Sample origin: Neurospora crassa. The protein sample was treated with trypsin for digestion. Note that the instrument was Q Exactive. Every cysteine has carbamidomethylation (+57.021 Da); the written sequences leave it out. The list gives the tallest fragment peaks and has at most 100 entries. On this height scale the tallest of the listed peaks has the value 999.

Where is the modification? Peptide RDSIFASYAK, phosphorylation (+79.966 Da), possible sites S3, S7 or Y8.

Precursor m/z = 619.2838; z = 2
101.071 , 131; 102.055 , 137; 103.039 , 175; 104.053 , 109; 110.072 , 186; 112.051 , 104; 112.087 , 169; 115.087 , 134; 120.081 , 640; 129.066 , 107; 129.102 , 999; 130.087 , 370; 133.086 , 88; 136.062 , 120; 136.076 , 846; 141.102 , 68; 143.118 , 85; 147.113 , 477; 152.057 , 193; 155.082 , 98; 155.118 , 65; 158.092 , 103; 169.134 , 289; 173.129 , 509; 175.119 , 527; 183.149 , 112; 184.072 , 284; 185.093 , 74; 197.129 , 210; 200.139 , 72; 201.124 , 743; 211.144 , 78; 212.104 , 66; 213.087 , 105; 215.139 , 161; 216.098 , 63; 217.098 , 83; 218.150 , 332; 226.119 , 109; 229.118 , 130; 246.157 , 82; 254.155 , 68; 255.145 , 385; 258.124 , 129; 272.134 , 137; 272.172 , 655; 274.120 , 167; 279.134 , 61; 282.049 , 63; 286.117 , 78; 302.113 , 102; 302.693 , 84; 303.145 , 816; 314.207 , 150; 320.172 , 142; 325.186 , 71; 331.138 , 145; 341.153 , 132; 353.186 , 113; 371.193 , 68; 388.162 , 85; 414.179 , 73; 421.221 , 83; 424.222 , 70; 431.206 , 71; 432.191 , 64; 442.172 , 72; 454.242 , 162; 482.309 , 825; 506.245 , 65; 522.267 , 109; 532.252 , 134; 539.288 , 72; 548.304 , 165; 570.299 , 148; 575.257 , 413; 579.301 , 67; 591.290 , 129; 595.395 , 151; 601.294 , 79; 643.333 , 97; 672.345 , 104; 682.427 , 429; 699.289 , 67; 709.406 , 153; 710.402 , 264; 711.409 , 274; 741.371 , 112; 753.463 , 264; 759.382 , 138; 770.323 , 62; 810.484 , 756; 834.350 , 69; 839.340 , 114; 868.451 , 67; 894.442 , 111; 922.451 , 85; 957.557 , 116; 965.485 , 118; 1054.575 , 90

Result: site S3, RDS[Phospho]IFASYAK. Checked against y5+ at 539.288, b5+ at 699.289 and b6+ at 770.323: S3 fits, no fit for S7. Judged by y5+ at 539.288, b5+ at 699.289 and b6+ at 770.323, the fit is to S3 and not to Y8.

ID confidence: 99%
Annotation: imm(R-NH3) = 112.087 | imm(F) = 120.081 | y1-H2O+ = 129.102 | y1-NH3+ = 130.087 | imm(Y) = 136.076 | y1+ = 147.113 | y2-H2O+ = 200.139 | y2-NH3+ = 201.124 | y2+ = 218.150 | b2+ = 272.134 | b3-H3PO4+ = 341.153 | b4-H3PO4+ = 454.242 | y5+ = 539.288 | parent-H3PO4++ = 570.299 | b6-H3PO4+ = 672.345 | b5+ = 699.289 | b7-H3PO4+ = 759.382 | b6+ = 770.323 | b7-H2O+ = 839.340 | y8-H3PO4+ = 868.451 | b8-H3PO4+ = 922.451